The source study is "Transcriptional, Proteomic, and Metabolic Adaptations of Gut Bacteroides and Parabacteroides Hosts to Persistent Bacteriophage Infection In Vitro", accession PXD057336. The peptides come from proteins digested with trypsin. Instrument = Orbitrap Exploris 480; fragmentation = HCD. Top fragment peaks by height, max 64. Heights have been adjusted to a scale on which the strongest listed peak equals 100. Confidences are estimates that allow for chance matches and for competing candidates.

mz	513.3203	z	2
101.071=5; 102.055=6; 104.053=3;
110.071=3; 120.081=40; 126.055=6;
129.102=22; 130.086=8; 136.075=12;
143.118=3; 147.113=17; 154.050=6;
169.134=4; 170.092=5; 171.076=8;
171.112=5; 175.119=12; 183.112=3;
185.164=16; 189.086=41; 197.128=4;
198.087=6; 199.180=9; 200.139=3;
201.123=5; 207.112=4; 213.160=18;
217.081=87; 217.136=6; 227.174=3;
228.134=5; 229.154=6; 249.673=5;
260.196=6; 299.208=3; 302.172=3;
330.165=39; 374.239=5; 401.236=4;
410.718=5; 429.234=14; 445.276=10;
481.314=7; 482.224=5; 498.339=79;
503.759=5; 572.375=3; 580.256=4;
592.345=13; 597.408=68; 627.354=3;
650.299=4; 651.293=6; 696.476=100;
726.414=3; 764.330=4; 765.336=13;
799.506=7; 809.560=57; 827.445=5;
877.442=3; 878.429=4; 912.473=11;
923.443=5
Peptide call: SEIVVPLIR (almost certain)
Modified residues: none
Monoisotopic mass: 1024.6281 Da
Precursor error: -2.0 ppm
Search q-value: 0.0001
Explained peaks:
immonium E 102.055
int VP-CO 169.134
y1 175.119
int IV-CO 185.164
a2 189.086
int VP 197.128
int LI-CO 199.180
int IV 213.160
b2 217.081
int LI 227.174
y4^2 249.673
y5^2 299.208
a3 302.172
b3 330.165
a4 401.236
b4 429.234
y4-NH3 481.314
y4 498.339
y5 597.408
y6 696.476
y7 809.560